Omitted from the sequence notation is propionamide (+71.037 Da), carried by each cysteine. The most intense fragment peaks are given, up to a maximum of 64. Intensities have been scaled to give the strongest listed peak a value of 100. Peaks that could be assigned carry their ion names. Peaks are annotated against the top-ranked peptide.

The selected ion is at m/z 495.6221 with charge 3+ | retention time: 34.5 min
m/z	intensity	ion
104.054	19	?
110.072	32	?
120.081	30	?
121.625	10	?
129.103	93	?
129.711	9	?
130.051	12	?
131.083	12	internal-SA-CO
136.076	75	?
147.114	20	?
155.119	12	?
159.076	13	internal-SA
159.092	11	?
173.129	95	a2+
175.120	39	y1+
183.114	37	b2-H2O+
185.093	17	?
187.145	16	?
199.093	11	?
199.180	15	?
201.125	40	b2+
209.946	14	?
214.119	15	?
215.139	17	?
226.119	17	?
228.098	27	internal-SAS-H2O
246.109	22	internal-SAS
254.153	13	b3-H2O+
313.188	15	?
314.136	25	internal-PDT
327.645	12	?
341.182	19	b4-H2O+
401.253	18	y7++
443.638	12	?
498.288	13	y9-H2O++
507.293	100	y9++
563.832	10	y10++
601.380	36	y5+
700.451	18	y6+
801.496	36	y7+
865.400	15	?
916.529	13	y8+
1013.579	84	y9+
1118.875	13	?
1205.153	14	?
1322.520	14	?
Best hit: LSASLPDTVGQLKR (99%)
PTMs: none
Formula: C64H113N19O21
Theoretical neutral mass: 1483.8358 Da
Error: +5.8 ppm
Matched intensity: 55%
Backbone bonds with an ion: 8 of 13
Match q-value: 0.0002
Protein: Ubiquitin domain-containing protein 1 (UBTD1, Q9HAC8)
Protein's organism: Homo sapiens
Residues whose order the peaks leave open: L1-S2, A3-S4, G10-K13

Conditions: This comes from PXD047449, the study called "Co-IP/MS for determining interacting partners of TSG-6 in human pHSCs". The analysed material came from Homo sapiens. The sample: material: primary hepatic stellate cells; treatment: vehicle (PBS); time: 2 h; extract: anti-His tag co-immunoprecipitation. Proteins were cut into peptides with trypsin. Spectra were recorded on Orbitrap Fusion using HCD fragmentation.